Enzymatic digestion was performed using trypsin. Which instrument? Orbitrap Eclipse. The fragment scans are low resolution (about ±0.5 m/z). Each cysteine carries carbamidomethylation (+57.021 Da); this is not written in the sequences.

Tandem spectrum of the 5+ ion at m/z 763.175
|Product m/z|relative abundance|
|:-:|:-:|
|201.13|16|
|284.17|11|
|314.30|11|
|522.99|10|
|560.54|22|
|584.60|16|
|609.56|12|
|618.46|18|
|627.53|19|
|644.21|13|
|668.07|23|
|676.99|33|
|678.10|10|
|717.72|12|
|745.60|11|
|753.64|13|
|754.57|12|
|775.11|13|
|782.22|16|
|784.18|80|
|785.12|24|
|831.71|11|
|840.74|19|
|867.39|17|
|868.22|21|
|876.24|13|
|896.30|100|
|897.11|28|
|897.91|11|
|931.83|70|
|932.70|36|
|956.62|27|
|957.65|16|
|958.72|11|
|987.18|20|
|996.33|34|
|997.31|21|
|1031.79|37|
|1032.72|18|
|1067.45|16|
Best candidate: EM(ox)IESM(ox)KEGSVVVDLAAEAGGNFETTKPGELYIHK - fairly high
PTMs: oxidation on M2 and oxidation on M6; Chemical formula: C165H263N41O58S2; Share of listed intensity explained: 58%; Precursor neutral mass: 3810.839 Da
Interpreted peaks:
y2	284.17
y4	560.54
y8	956.62
y11++	644.21
y16++	896.30
y17++	931.83
y18++	996.33
y19++	1031.79
b11++	627.53
b12++	676.99
b14++	784.18
b15++	840.74
b16++	876.24
y18-H2O++	987.18
b9 or y20++	1067.45
y8 isotope	957.65